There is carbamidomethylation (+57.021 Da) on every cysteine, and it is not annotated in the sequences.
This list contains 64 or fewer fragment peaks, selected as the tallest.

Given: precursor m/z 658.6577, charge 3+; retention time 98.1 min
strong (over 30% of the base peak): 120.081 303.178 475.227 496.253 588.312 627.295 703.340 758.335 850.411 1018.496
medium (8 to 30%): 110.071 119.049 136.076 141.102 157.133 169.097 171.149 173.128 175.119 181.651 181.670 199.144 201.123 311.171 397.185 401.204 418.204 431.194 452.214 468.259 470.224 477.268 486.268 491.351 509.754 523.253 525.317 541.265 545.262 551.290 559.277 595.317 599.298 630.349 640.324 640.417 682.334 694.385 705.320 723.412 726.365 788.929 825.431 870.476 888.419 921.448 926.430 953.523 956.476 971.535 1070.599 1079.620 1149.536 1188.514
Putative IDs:
* VVPGGGQVMMPAFDIGDAGR (99%)
PTMs: none; Formula: C85H136N24O26S2; Intensity explained: 56%; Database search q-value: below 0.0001; Precursor neutral mass: 1972.951 Da
Assignments: y1 175.12, y3 303.18, y4 418.20, y5 475.23, y6 588.31, y7 703.34, y8 850.41, y9 921.45, y10 1018.50, y10²⁺ 509.75, y11 1149.54, y18²⁺ 888.42, b2 199.14, b7 595.32, b8 694.39, b9 825.43, b10 956.48, y9-H2O²⁺ 452.21, a2 171.15, internal-PA-CO 141.10, internal-PA 169.10, internal-VPGG 311.17, internal-PGGGQ 397.19, internal-PAFD 431.19, internal-PGGGQV 496.25, imm(F) 120.08
Probably mixed in: TGRPLPTFTVDL (2+), giving b5 525.32, b7 723.41, b9 971.54, b10 1070.60

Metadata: Species sampled: Mycobacterium tuberculosis H37Rv. The digesting enzyme was trypsin. Tandem mass spectra were obtained on Orbitrap Eclipse.